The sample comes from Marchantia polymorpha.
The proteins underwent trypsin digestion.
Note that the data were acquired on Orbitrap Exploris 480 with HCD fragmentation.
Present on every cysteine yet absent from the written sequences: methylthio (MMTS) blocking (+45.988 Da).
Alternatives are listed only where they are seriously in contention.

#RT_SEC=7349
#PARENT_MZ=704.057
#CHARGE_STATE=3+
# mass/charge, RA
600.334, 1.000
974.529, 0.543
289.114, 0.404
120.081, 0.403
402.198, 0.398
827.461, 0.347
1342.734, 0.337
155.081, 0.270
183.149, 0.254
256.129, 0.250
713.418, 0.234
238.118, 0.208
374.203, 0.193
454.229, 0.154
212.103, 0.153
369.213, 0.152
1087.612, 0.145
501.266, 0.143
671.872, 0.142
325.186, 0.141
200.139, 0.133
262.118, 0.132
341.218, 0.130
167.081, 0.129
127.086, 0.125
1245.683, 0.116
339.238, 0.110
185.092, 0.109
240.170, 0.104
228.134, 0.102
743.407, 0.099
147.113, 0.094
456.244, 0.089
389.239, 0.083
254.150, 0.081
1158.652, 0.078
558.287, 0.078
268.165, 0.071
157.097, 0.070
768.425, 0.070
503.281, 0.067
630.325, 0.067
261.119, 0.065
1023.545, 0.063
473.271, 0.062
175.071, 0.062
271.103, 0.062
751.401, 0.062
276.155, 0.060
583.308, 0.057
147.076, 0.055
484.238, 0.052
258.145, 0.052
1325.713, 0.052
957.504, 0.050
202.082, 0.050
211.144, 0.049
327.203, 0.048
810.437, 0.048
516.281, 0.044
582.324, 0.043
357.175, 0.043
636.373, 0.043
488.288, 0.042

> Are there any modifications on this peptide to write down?
No reportable modification.

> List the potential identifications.
SSNLVGPIPSAIFNLPNLEK 0.99

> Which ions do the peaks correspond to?
120.081 (Imm-F), 127.086 (internal GP-CO), 147.076 (a2), 147.113 (y1), 155.081 (internal GP), 157.097 (internal VG), 167.081 (internal PS-H2O), 175.071 (b2), 183.149 (internal PI-CO), 185.092 (internal PS), 200.139 (internal NL-CO), 202.082 (internal SN), 211.144 (internal PI), 212.103 (internal PN), 228.134 (internal NL), 238.118 (internal PSA-H2O), 254.150 (internal VGP), 256.129 (internal PSA), 258.145 (y2-H2O), 261.119 (a3), 262.118 (internal FN), 268.165 (internal GPI), 271.103 (b3-H2O), 276.155 (y2), 289.114 (b3), 325.186 (internal NLP), 327.203 (internal NLV), 357.175 (internal NLE), 369.213 (internal IPSA), 374.203 (a4), 389.239 (y3), 402.198 (b4), 454.229 (internal PNLE), 473.271 (a5), 484.238 (b5-NH3), 488.288 (internal IFNL), 501.266 (b5), 503.281 (y4), 516.281 (internal PSAIF), 558.287 (b6), 582.324 (y5-H2O), 583.308 (y5-NH3), 600.334 (y5), 630.325 (internal PSAIFN), 671.872 (y12^2+), 713.418 (y6), 751.401 (b8-NH3), 768.425 (b8), 810.437 (y7-NH3), 827.461 (y7), 957.504 (y8-NH3), 974.529 (y8), 1023.545 (b11), 1087.612 (y9), 1158.652 (y10), 1245.683 (y11), 1325.713 (y12-NH3), 1342.734 (y12)

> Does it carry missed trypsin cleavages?
Zero.

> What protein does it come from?
non-specific serine/threonine protein kinase (AXG93_1626s1030, A0A176WAC8), residues 351 to 370.

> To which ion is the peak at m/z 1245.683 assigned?
m/z 1245.683 is assigned as y11, that is, the last 11 residues (SAIFNLPNLEK), charge 1+.

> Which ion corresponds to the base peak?
The signal at m/z 600.334 is annotated y5: the last 5 residues (PNLEK), charge 1+.